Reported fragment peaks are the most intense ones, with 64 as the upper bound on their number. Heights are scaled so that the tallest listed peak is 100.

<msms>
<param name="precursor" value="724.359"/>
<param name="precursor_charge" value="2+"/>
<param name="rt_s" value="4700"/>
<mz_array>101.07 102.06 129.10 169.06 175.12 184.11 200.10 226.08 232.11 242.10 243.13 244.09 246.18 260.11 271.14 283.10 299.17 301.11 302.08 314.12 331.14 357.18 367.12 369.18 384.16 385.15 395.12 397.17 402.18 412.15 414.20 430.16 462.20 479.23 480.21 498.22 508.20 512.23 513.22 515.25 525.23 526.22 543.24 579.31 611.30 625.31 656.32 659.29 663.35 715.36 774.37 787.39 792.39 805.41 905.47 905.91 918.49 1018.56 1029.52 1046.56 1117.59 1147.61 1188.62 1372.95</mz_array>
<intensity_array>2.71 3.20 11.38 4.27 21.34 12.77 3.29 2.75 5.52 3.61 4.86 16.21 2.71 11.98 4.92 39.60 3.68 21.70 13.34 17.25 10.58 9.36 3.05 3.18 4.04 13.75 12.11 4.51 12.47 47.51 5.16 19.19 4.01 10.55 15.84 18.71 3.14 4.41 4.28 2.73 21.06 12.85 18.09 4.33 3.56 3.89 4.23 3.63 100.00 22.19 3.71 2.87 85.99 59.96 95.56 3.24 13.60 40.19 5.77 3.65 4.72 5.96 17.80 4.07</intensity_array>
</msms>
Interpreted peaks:
y1 +R 175.12
y5 663.35
y6 +E 792.39
y7 +I 905.47
y8 +L 1018.56
y9 +E 1147.61
b3 +EGN 301.11
b4 +E 430.16
b5 +L 543.24
b6 +I 656.32
y6-H2O 774.37
b2-H2O 169.06
b3-H2O 283.10
b4-H2O 412.15
b5-H2O 525.23
b5-NH3 526.22
a1 102.06
prec-H2O^2 715.36
NE-H2O internal 226.08
EL internal 243.13
NE internal 244.09
NEL internal 357.18
GNEL internal 414.20
Peptide matches:
1. EGNELIEPLYDR (99%)
Molecular formula: C63H98N16O23
Calculated mass: 1446.6991 Da
Intensity explained: 63%
Bond coverage: 6 of 11
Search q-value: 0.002
From protein: DNA-directed RNA polymerase subunit beta' (rpoC, A0A3Q8CS41)
Species: Liquorilactobacillus hordei
Order not shown by the fragments: E1-N3, P8-D11

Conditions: Peptides were generated by digestion with trypsin. Note that the data were acquired on Q Exactive HF with HCD fragmentation.